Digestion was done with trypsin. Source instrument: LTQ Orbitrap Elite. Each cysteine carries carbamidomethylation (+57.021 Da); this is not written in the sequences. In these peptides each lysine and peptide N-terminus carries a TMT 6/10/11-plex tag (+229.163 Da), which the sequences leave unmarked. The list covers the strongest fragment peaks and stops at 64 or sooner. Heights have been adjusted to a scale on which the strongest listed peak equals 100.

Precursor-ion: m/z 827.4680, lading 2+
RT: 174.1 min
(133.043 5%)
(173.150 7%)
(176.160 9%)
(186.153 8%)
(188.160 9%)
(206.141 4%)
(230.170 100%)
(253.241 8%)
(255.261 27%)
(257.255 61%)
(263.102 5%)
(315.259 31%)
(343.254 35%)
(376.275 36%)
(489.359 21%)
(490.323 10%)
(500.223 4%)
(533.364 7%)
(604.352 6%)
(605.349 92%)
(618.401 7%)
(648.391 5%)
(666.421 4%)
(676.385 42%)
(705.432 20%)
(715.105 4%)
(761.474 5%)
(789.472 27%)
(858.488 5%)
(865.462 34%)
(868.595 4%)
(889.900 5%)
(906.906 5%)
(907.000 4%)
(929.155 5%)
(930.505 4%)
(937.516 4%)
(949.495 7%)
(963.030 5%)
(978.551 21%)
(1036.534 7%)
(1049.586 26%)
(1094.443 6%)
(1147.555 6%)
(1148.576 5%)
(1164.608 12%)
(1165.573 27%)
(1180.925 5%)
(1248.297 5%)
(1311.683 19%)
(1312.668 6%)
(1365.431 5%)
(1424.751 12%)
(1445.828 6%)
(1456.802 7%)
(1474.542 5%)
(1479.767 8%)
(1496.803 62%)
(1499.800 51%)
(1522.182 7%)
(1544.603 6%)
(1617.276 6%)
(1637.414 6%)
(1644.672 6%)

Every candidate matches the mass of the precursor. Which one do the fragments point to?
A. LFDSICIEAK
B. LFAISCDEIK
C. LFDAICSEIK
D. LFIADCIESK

Answer: C

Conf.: 0.99
Fragment assignments: immonium C(cam) 133.04 | tag ion 230.17 | internal FD 263.10 | a1 315.26 | b1 343.25 | y1 376.28 | y2 489.36 | b2 490.32 | b3 605.35 | y3 618.40 | a4 648.39 | b4 676.39 | y4 705.43 | a5 761.47 | b5 789.47 | y5 865.46 | b6 949.50 | y6 978.55 | b7 1036.53 | y7 1049.59 | b8-H2O 1147.56 | y8 1164.61 | b8 1165.57 | y9 1311.68